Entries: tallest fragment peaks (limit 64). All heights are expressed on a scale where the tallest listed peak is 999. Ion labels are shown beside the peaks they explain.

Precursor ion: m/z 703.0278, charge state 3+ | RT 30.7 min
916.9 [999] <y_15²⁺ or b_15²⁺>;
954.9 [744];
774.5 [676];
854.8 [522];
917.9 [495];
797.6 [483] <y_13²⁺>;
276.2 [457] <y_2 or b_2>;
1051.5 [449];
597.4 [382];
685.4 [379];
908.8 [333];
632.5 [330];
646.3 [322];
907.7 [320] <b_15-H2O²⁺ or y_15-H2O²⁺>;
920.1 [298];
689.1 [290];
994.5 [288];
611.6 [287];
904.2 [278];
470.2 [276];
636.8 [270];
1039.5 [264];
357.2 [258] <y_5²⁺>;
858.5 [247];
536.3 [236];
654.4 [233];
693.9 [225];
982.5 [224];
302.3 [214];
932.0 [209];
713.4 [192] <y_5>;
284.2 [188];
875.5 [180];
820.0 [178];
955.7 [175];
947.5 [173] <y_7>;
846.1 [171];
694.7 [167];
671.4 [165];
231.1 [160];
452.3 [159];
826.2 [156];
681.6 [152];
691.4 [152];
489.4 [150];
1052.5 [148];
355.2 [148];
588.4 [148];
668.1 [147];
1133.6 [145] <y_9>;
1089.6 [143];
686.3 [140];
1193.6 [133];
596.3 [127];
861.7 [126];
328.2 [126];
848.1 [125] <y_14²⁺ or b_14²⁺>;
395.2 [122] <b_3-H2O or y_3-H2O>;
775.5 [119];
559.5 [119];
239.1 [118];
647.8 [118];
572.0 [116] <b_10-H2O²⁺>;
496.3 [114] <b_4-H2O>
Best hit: FKHTPHLLGEAYNWHTR
Confidence in the match: 0.99
Modified residues: none | Molecular formula: C98H139N29O24 | Monoisotopic mass: 2106.0548 Da | Precursor error: +3.2 ppm | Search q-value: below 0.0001 | Measured neutral mass: 2106.062 Da | Order taken from the database: F1-T4, P5-L8, G9-E10, A11-Y12, N13-R17

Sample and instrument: The specimen is from Cutibacterium granulosum DSM 20700. Digestion enzyme: trypsin. Recorded with CID fragmentation (instrument: Orbitrap Fusion Lumos). The fragment scans are low resolution (about ±0.5 m/z).